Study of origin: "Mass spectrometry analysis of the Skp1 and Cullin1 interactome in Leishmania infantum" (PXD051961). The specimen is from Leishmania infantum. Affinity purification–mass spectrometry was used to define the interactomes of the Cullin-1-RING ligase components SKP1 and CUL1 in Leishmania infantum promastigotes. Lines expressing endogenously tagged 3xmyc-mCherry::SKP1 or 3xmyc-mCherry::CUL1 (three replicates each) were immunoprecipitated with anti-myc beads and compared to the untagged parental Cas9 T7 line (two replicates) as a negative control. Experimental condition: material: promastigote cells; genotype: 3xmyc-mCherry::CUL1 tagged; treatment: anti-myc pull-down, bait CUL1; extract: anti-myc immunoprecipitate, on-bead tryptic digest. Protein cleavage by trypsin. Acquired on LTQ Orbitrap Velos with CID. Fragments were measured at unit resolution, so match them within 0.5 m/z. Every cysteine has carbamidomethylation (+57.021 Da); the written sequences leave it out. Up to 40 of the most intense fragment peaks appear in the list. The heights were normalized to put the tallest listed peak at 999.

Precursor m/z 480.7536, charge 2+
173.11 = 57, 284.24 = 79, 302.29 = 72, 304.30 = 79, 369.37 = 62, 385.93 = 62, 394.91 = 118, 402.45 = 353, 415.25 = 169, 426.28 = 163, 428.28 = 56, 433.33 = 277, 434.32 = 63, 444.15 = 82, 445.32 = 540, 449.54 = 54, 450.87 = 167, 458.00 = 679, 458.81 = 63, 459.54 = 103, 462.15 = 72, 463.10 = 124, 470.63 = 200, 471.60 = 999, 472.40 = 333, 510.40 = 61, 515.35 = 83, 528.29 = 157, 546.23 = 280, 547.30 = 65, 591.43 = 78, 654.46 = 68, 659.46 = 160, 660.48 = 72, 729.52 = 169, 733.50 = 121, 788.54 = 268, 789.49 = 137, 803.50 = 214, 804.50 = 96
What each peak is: 471.60 (prec-H2O 2+), 445.32 (y7 2+), 546.23 (y4), 433.33 (y3), 788.54 (y6), 415.25 (b4), 659.46 (y5), 528.29 (b5), 789.49 (y6 iso1), 394.91 (y6 2+), 304.30 (y2), 284.24 (b3-H2O), 660.48 (y5 iso1), 302.29 (b3), 547.30 (y4 iso1), 434.32 (y3 iso1), 385.93 (y6-H2O 2+), 510.40 (b5-H2O), 173.11 (b2)
Proposed peptide: ATELLEER (confidence 99%)
Modified residues: none | Formula: C40H69N11O16 | Mass error: +0.3 ppm | Explained intensity: 53% | From protein: Mkiaa0324_protein-like_protein (LINF_360068000, A0A6L0XUB1) | Residues: 381-388 | Precursor neutral mass: 959.493 Da | Residues the ladder does not order: E7-R8